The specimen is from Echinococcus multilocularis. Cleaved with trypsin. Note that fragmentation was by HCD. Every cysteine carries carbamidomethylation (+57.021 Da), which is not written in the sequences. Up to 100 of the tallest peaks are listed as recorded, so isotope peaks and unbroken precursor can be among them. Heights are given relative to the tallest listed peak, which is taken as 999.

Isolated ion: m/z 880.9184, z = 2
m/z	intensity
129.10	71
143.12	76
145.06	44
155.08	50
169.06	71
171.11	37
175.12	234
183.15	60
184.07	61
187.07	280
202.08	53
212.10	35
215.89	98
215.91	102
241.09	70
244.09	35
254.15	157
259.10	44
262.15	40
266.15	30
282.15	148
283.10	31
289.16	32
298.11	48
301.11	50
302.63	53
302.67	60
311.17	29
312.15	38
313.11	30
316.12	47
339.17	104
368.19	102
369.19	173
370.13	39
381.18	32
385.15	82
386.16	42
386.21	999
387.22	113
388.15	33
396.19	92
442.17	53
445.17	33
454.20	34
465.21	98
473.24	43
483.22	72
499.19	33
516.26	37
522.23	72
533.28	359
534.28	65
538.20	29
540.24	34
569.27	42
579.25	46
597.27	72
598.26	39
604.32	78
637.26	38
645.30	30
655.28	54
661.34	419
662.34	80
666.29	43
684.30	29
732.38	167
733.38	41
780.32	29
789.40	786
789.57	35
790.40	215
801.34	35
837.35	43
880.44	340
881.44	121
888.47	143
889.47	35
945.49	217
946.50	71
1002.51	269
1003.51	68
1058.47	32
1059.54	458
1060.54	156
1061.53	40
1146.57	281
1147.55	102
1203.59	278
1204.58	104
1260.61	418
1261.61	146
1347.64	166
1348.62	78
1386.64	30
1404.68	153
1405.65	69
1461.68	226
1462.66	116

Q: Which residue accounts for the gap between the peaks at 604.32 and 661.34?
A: Delta = 57.02; match: glycine (G) (residue mass 57.02).

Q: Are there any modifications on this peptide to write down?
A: No reportable modification.

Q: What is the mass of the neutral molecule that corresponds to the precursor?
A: Result 1759.822 Da; calc: (m/z − 1.00728) × 2.

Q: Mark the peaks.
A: 175.12: y1; 289.16: y2; 386.21: y3; 533.28: y4; 604.32: y5; 661.34: y6; 732.38: y7; 789.40: y8; 888.47: y9; 945.49: y10; 1002.51: y11; 1059.54: y12; 1146.57: y13; 1203.59: y14; 1260.61: y15; 1347.64: y16; 1461.68: y18; 187.07: b2; 369.19: y3-NH3; 516.26: y4-NH3; 1386.64: y17-H2O; 169.06: b2-H2O; 282.15: b3-H2O; 339.17: b4-H2O; 396.19: b5-H2O; 483.22: b6-H2O; 540.24: b7-H2O; 597.27: b8-H2O; 143.12: GI-CO internal; 145.06: GS internal; 171.11: GI internal; 184.07: GGS-H2O internal; 202.08: GGS internal; 212.10: PN internal; 259.10: GGSG internal; 387.22: y3 13C; 534.28: y4 13C; 662.34: y6 13C; 733.38: y7 13C; 790.40: y8 13C; 889.47: y9 13C; 946.50: y10 13C; 1003.51: y11 13C; 1060.54: y12 13C; 1061.53: y12 13C2; 1204.58: y14 13C; 1261.61: y15 13C

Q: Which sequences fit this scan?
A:
1) EGIGGSGGSGGGVGAGAFPNR: secure, 99%